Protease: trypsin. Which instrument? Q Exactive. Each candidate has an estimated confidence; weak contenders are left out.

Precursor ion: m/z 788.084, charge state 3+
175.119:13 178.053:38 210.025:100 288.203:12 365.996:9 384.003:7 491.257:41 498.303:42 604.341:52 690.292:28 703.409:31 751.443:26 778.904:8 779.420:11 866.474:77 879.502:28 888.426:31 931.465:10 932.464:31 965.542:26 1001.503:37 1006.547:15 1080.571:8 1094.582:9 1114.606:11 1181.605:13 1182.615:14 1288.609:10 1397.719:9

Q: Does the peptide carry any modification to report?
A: No, there is none to report.

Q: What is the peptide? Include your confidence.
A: VRIEPGVQSNTSEVYVLSQTR 99%

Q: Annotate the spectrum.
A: 175.119 y1+ | 491.257 y4+ | 498.303 b4+ | 604.341 y5+ | 703.409 y6+ | 751.443 b7+ | 866.474 y7+ | 879.502 b8+ | 965.542 y8+ | 1080.571 b10+ | 1094.582 y9+

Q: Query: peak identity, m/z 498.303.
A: m/z 498.303 represents b4+, namely the first 4 residues (VRIE), charge 1+.

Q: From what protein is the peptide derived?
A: Outer membrane protein assembly factor BamC (PA1011, Q9I4W2), residues 174 to 194.

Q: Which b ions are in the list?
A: b4, b7, b8 and b10.

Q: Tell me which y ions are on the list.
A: y1, y4, y5, y6, y7, y8 and y9.